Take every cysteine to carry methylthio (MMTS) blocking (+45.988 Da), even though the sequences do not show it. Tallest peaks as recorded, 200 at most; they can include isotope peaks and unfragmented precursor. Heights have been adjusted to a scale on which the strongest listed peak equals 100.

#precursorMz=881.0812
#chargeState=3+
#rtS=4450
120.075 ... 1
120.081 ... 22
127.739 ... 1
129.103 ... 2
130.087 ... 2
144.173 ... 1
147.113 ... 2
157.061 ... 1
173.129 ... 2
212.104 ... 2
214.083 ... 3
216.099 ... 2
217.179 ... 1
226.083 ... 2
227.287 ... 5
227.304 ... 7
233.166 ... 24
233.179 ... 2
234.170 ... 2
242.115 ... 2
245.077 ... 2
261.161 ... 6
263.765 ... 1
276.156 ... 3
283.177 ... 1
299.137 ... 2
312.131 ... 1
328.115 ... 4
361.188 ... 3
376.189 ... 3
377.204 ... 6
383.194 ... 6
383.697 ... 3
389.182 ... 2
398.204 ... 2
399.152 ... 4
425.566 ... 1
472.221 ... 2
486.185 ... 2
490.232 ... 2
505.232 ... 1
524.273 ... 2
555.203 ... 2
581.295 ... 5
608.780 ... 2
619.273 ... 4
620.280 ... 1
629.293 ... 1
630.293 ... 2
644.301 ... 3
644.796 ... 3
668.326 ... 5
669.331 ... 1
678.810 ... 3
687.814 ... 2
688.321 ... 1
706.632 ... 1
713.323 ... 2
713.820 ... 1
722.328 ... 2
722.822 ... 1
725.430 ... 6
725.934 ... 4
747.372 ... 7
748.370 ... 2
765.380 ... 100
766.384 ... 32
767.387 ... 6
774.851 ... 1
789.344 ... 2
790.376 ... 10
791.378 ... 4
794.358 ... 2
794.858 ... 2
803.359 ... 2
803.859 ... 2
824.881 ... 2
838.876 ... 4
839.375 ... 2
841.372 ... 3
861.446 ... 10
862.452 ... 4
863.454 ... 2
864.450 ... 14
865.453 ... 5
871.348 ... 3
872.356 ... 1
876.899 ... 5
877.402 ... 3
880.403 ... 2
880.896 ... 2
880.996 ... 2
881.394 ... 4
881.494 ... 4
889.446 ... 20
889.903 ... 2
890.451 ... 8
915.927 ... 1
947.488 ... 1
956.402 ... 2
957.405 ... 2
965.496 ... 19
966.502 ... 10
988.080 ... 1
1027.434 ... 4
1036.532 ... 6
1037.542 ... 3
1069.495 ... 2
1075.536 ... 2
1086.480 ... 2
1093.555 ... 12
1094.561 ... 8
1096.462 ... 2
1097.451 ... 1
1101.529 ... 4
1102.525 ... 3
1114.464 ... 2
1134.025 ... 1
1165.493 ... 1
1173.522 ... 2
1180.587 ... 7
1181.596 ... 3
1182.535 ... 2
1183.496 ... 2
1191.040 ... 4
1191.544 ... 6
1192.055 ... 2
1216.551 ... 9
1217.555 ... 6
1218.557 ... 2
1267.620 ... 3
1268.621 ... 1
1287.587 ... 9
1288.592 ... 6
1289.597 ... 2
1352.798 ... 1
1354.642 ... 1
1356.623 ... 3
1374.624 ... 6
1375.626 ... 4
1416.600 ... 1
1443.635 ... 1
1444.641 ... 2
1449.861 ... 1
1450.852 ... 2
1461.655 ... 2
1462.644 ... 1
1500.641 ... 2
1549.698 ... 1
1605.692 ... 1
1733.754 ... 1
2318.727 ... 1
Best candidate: FLDEERVPN[Deamidated]DASSSGATVPSGFTEK, 95%
Mods: deamidation on N9
Calculated mass: 2640.2191 Da
Mass error: +1.0 ppm
Explained intensity: 80%
Bonds covered: 21 of 24
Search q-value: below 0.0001
Stretches of unproven order: F1-L2, E5-R6, P8-N9
Peak annotations:
imm F	120.08
y1-H2O	129.10
y1-NH3	130.09
y1	147.11
internal-SGA	216.10
a2	233.17
a2 M+1	234.17
internal-PSG	242.12
internal-DE	245.08
b2	261.16
y2	276.16
internal-PN[Deamidated]D	328.12
b3	376.19
y3	377.20
y7++	383.19
y7++ M+1	383.70
internal-PSGF	389.18
internal-PN[Deamidated]DA	399.15
internal-PN[Deamidated]DAS	486.19
internal-PSGFT	490.23
b4	505.23
y4	524.27
y5	581.30
b10++	608.78
internal-PSGFTE	619.27
internal-PSGFTE M+1	620.28
b11++	644.30
y6	668.33
y6 M+1	669.33
b12-H2O++	678.81
b12++	687.81
b12++ M+1	688.32
b13-H2O++	722.33
y7-H2O	747.37
y7-H2O M+1	748.37
y7	765.38
y7 M+1	766.38
y7 M+2	767.39
b14++	774.85
b6	790.38
b6 M+1	791.38
b15-H2O++	794.36
b15-H2O++ M+1	794.86
b15++	803.36
b15++ M+1	803.86
b16++	838.88
b16++ M+1	839.38
a7	861.45
a7 M+1	862.45
a7 M+2	863.45
y8	864.45
y8 M+1	865.45
y18++	876.90
y18++ M+1	877.40
b7	889.45
b7 M+1	890.45
y9-H2O	947.49
y9	965.50
y9 M+1	966.50
y10	1036.53
y10 M+1	1037.54
y11-H2O	1075.54
y11	1093.56
y11 M+1	1094.56
b9	1101.53
b9 M+1	1102.53
y12	1180.59
y12 M+1	1181.60
y23-NH3++	1182.54
y23++	1191.04
y23++ M+1	1191.54
y23++ M+2	1192.06
b10	1216.55
b10 M+1	1217.56
b10 M+2	1218.56
y13	1267.62
y13 M+1	1268.62
b11	1287.59
b11 M+1	1288.59
b11 M+2	1289.60
y14	1354.64
b12-H2O	1356.62
b12	1374.62
b12 M+1	1375.63
b13-H2O	1443.64
b13-H2O M+1	1444.64
b13	1461.66

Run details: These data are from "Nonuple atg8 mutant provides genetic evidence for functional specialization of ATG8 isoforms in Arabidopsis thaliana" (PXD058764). The sample was taken from Arabidopsis thaliana. Seedlings in ½ MS or nitrogen-free ½ MS overnight, 50 µM biotin 1 h; streptavidin pull-down, on-bead trypsin digestion; nanoLC C18 120 min gradient, Orbitrap Exploris 480 DDA with FAIMS (CV −45/−60/−75 V). Recorded for this sample: strain: Col-0; material: seedlings, 7-day-old; extract: streptavidin pull-down of biotinylated proteins, on-bead trypsin digest. Cleaved with trypsin. Which instrument and fragmentation? Orbitrap Exploris 480 and HCD.